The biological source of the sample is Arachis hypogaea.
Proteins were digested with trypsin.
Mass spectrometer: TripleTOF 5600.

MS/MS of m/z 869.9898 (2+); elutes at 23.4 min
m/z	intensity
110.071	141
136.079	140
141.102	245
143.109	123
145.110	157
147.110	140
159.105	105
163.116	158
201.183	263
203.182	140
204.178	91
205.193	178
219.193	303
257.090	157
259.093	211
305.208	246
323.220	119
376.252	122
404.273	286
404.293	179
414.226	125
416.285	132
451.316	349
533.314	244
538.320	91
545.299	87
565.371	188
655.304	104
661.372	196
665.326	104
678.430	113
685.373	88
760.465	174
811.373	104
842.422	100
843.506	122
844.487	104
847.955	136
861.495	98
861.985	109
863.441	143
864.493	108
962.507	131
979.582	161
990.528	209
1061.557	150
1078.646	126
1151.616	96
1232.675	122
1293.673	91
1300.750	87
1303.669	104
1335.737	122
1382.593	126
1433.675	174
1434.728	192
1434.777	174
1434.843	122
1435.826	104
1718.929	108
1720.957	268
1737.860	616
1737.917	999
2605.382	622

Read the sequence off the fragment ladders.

The precursor has m/z 869.9898 and charge 2+, which gives a neutral mass of 1737.965 Da.

y ions: C-terminus first, starting mass water plus a proton (19.018):
y1 451.316: +432.298 = K(+304.21)
y2 565.371: +114.055 = N
y(n) 979.582: +414.211 = a gap (residues unknown)
y(n) 1078.646: +99.064 = V
y(n) 1335.737: +257.091 = a mass that would fit C(+57.02) + P, or E + Q
From: last y ion; to: whole peptide (MH+); difference: 403.24 = V with the terminal +304.21

The b ions, taken from the N-terminus, build up from a proton (1.007):
b1 404.273: +403.266 = V with the terminal +304.21
b2 533.314: +129.041 = E
b3 661.372: +128.058 = Q
b5 861.495: +200.123 = a mass that would fit L/I + S, or T + V
b6 990.528: +129.033 = E
b7 1061.557: +71.029 = A
Interval from the last b ion to the full peptide (MH+ less H2O): 659.40 = a gap (residues unknown)

Across the two ladders, b 861.495 to the complement of y 979.582: 101.10 = T
Across the two ladders, b 1061.557 to the complement of y 565.371: 113.05 = L/I

With a calculated mass of 1738.009 Da, [+304.2054]-VEQVTEALNK[+304.2054] is the matched peptide. The mass differences alone cannot distinguish L from I.

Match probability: 99%
Peak identities:
451.316 → y1
565.371 → y2
678.430 → y3
979.582 → y6
1078.646 → y7
1335.737 → y9
404.273 → b1
533.314 → b2
661.372 → b3
760.465 → b4
861.495 → b5
990.528 → b6
1061.557 → b7
843.506 → b5-H2O
844.487 → b5-NH3
305.208 → cleaved tag